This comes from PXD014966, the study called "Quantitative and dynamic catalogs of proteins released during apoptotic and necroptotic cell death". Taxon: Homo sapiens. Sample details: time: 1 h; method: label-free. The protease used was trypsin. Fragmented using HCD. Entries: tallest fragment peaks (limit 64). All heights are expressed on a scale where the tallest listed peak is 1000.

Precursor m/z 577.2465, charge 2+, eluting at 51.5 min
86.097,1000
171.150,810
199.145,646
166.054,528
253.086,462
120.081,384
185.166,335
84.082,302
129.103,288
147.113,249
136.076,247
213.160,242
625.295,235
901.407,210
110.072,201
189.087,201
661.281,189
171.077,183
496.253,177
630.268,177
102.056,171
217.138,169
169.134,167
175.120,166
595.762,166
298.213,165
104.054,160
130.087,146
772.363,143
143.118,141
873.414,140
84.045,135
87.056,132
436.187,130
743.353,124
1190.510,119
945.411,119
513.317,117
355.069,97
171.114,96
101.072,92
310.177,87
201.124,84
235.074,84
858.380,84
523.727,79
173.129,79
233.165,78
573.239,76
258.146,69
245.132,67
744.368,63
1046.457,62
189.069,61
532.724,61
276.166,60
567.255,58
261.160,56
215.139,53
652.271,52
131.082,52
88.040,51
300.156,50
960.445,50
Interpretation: [-17.0265]-QRIDEFESM[+15.9949]
Match probability: 99%
Chemical formula: C48H72N12O19S
Mass error: +2.3 ppm
Share of listed intensity explained: 37%
Cleavages seen: 5 of 8
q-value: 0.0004
Precursor neutral mass: 1152.478 Da
Peak labels: a1 84.05, L/I immonium 86.10, D immonium 88.04, Q immonium 101.07, E immonium 102.06, M immonium 104.05, F immonium 120.08, y1 166.05, y2-CH4SO 189.09, y2-H2O 235.07, y2 253.09, b4 496.25, b5 625.30, a6 744.37, b6 772.36, a7 873.41, b7 901.41
Apparently also in the isolation window: VVVLMGSTSDLGHC[+57.0215]EK, charge 3, m/z 577.95; its peaks: y1 147.11, b2 199.15, b3 298.21, y3 436.19, y5 630.27, y6 743.35, y7 858.38, y8 945.41, y9 1046.46, y11 1190.51